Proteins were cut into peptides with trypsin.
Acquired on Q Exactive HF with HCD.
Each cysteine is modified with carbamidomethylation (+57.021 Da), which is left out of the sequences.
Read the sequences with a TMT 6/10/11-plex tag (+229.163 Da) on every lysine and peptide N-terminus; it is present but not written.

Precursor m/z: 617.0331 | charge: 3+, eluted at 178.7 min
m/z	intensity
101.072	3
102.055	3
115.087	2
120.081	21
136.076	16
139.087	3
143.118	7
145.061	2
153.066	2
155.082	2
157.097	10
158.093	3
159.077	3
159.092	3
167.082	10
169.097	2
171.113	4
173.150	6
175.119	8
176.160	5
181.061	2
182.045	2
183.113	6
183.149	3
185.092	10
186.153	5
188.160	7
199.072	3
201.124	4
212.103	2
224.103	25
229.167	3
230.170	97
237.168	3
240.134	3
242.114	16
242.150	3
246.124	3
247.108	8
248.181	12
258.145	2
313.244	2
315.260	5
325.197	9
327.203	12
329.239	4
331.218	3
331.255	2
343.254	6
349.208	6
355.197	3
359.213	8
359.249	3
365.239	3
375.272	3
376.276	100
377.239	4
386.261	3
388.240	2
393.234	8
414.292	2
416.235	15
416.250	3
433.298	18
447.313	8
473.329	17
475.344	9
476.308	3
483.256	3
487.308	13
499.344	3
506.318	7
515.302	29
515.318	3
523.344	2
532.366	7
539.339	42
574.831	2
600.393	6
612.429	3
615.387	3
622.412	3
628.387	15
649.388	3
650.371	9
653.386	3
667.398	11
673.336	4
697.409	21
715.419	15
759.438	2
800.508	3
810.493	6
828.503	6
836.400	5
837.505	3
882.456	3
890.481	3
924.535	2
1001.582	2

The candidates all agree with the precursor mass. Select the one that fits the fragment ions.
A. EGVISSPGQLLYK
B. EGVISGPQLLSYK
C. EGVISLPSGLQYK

C. Matched b and y ions stand at 7 for A, 7 for B and 11 for C.

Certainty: very high
What each peak is: {"376.276": "y1", "539.339": "y2", "667.398": "y3", "837.505": "y5", "924.535": "y6", "359.213": "b1", "416.235": "b2", "515.302": "b3", "628.387": "b4", "715.419": "b5", "828.503": "b6", "359.249": "y1-17", "649.388": "y3-18", "650.371": "y3-17", "697.409": "b5-18", "810.493": "b6-18", "331.218": "a1", "388.240": "a2", "487.308": "a3", "600.393": "a4", "800.508": "a6", "224.103": "int(PSG-18)", "240.134": "int(SGL-18)", "242.114": "int(PSG)", "258.145": "int(SGL)", "355.197": "int(LPSG)", "483.256": "int(PSGLQ)", "101.072": "immonium Q", "102.055": "immonium E", "136.076": "immonium Y", "230.170": "tag ion"}